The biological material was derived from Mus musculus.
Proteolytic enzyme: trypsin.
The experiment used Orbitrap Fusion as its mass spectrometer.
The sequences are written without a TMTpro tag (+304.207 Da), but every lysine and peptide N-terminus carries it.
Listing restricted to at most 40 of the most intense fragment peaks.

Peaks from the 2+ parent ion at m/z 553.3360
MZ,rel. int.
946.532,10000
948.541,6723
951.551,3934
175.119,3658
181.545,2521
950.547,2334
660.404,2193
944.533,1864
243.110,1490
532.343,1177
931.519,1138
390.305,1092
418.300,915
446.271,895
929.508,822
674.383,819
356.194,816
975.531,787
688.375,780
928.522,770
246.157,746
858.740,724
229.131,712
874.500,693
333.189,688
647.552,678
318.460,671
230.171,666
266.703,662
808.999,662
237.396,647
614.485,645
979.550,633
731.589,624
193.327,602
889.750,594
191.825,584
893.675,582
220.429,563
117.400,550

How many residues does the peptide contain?
Residues: 7.

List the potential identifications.
INQLSAR (firm)

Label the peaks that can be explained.
175.12  y1
660.40  b3
532.34  b2
390.31  a1
418.30  b1
446.27  y4
356.19  NQL internal
688.38  y6
246.16  y2
229.13  y2-NH3
333.19  y3

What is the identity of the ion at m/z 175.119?
At m/z 175.119 the ion is y1, which denotes the last residue (R), charge 1+.